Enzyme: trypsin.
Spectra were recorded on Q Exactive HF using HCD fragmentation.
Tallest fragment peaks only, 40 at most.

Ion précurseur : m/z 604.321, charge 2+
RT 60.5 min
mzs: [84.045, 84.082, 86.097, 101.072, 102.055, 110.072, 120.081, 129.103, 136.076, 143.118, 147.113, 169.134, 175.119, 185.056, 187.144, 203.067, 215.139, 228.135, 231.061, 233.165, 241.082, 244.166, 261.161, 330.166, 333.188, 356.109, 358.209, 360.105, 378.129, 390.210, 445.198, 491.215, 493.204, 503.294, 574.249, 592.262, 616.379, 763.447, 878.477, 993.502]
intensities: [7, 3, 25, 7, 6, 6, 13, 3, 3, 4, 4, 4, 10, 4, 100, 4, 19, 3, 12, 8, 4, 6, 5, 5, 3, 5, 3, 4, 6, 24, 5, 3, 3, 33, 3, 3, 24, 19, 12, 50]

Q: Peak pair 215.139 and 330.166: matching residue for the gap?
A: Gap of 115.027 observed, consistent with residue mass 115.027 for aspartate (D).

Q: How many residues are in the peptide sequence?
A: 11 residues.

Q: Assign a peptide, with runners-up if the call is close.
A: TLDDFILGSAR
Estimated confidence: 99%

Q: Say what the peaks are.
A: immonium L/I (86.097), immonium F (120.081), y1+ (175.119), a2+ (187.144), internal DD-CO (203.067), b2+ (215.139), internal DD (231.061), internal FI-CO (233.165), internal FI (261.161), b3+ (330.166), y3+ (333.188), internal DDF (378.129), y4+ (390.210), b4+ (445.198), internal LDDF (491.215), y5+ (503.294), b5-H2O+ (574.249), b5+ (592.262), y6+ (616.379), y7+ (763.447), y8+ (878.477), y9+ (993.502)

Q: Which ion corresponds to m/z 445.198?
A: For m/z 445.198, the assignment is b4+: the first 4 residues (TLDD), charge 1+.

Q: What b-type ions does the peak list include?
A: b2, b3, b4 and b5.

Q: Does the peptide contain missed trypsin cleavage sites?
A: No missed cleavages.

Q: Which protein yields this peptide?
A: PRA1 family protein (Jwa, Q9VJ59), residues 26 to 36 (other genes whose proteins hold it: 1).